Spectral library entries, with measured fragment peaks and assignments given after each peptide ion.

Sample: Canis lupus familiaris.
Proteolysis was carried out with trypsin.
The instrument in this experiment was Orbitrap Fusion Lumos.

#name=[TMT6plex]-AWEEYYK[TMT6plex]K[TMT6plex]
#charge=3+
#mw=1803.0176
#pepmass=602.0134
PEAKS
136.075 : 9 = imm. Y
159.092 : 4 = imm. W
173.149 : 11
175.119 : 11
186.153 : 6
230.158 : 4
230.170 : 67 = intact tag
273.212 : 9 = a1+
274.187 : 5
287.128 : 3
301.207 : 16 = b1+
315.260 : 5
336.203 : 6
343.254 : 10
345.184 : 7
376.276 : 30 = y1+
458.282 : 4
465.237 : 32
472.298 : 5
505.320 : 4
562.355 : 4
571.366 : 13
579.414 : 4
584.326 : 4
616.330 : 6 = b3+
618.401 : 5
672.414 : 4
684.450 : 4
710.425 : 4
717.379 : 3 = a4+
733.530 : 5 = y2+
742.479 : 3
745.373 : 11 = b4+
748.404 : 3
755.489 : 3
761.428 : 7
790.491 : 3
801.449 : 4
823.951 : 5
824.455 : 10
824.958 : 43
861.451 : 5
861.534 : 4
905.541 : 4
908.435 : 5 = b5+
1034.587 : 5
1045.574 : 8
1048.659 : 11
1059.658 : 5 = y4+
1072.503 : 3
1163.629 : 5
1185.668 : 10
1274.642 : 4
1317.752 : 5 = y6+
1348.709 : 3
1419.742 : 4
1421.758 : 5
1428.756 : 4 = b7+
1446.765 : 6
1493.796 : 9
1503.828 : 9 = y7+
1574.860 : 6
1631.885 : 12
1649.912 : 100
Reliability: confident

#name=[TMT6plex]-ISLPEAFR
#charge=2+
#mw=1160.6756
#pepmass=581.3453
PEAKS
107.865 : 4
108.793 : 4
109.515 : 4
110.072 : 26
110.178 : 4
110.437 : 4
114.066 : 4
115.086 : 7
117.521 : 4
118.050 : 5
120.080 : 18 = imm. F
132.141 : 11
153.004 : 15
158.092 : 22 = y1-NH3+
175.119 : 65 = y1+
178.295 : 8
181.097 : 78
182.704 : 9
190.097 : 7
219.113 : 7
226.180 : 19
227.103 : 15
229.129 : 9
230.170 : 100 = intact tag
246.156 : 24
253.093 : 10
263.175 : 68
298.139 : 17 = int(PEA)
305.161 : 31 = y2-NH3+
315.259 : 33 = a1+
317.202 : 19
343.254 : 16 = b1+
376.198 : 10 = y3-NH3+
376.277 : 16
393.224 : 48 = y3+
408.770 : 12
412.274 : 8 = b2-H2O+
419.729 : 8
430.286 : 40 = b2+
488.283 : 31
525.362 : 10 = b3-H2O+
529.836 : 18
533.586 : 8
543.371 : 65 = b3+
559.288 : 10
602.295 : 21 = y5-NH3+
612.529 : 9
619.321 : 28 = y5+
664.898 : 12
741.469 : 9 = a5+
748.211 : 9
769.466 : 55 = b5+
794.340 : 9
819.437 : 48 = y7+
840.504 : 35 = b6+
844.529 : 21
932.518 : 22
957.615 : 12
989.537 : 18
1003.562 : 11
1004.555 : 39
1006.569 : 52
1086.655 : 30
Reliability: confident

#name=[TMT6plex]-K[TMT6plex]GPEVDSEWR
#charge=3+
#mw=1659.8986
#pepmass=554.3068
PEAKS
141.102 : 4
158.092 : 8 = y1-NH3+
159.091 : 30 = imm. W
169.097 : 5
173.149 : 4
175.119 : 32 = y1+
195.112 : 5
230.170 : 29 = intact tag
247.196 : 3
266.150 : 7
294.218 : 9 = b1++
299.150 : 7
308.731 : 10
322.728 : 10 = b2++
327.145 : 6
344.172 : 17 = y2-NH3+
361.198 : 100 = y2+
371.255 : 3 = b3++
376.276 : 6
421.753 : 4
429.228 : 5
432.310 : 5
493.823 : 6
505.319 : 5
542.323 : 5
559.433 : 17 = a1+
577.273 : 50 = y4+
587.429 : 5 = b1+
636.360 : 3
650.361 : 5
673.409 : 27
692.300 : 10 = y5+
729.899 : 4
745.451 : 4
751.895 : 17
791.368 : 13 = y6+
841.499 : 7
842.552 : 14 = a4+
870.545 : 44 = b4+
913.539 : 5
920.411 : 4 = y7+
929.526 : 7
941.619 : 6 = a5+
969.613 : 9 = b5+
1012.659 : 4
1017.464 : 9 = y8+
1074.486 : 24 = y9+
1084.641 : 98 = b6+
1118.603 : 5
1143.676 : 10 = a7+
1146.596 : 9
1153.661 : 12 = b7-H2O+
1171.673 : 39 = b7+
1254.711 : 6
1272.722 : 40 = a8+
1282.706 : 9 = b8-H2O+
1300.716 : 80 = b8+
1346.655 : 5
1350.674 : 8
1352.671 : 17
1431.742 : 12
1485.768 : 3
1503.782 : 38
1642.897 : 10
Reliability: confident

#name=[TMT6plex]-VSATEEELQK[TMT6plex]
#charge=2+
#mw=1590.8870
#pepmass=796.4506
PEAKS
103.003 : 2
107.764 : 2
109.271 : 2
116.354 : 3
124.570 : 3
132.722 : 3
138.810 : 3
159.133 : 4
175.119 : 4
176.160 : 7
183.035 : 4
188.160 : 7
222.388 : 4
225.932 : 3
230.158 : 6
230.170 : 100 = intact tag
246.353 : 3
248.181 : 4
301.244 : 29 = a1+
329.238 : 31 = b1+
375.082 : 4
376.276 : 36 = y1+
388.276 : 5 = a2+
416.270 : 20 = b2+
434.062 : 4
455.718 : 4
459.312 : 11 = a3+
487.308 : 14 = b3+
504.334 : 20 = y2+
588.357 : 9 = b4+
617.419 : 20 = y3+
645.377 : 4
660.370 : 4
688.990 : 4
717.396 : 16 = b5+
746.462 : 11 = y4+
764.462 : 6
774.440 : 7
814.011 : 4
818.451 : 5 = a6+
846.440 : 23 = b6+
875.507 : 7 = y5+
947.484 : 9 = a7+
975.483 : 38 = b7+
1004.548 : 7 = y6+
1088.569 : 16 = b8+
1105.590 : 14 = y7+
1176.633 : 8 = y8+
1216.629 : 9 = b9+
1234.639 : 6
1263.667 : 36 = y9+
1362.738 : 5
1415.764 : 8
1433.774 : 67
1573.885 : 18
Reliability: confident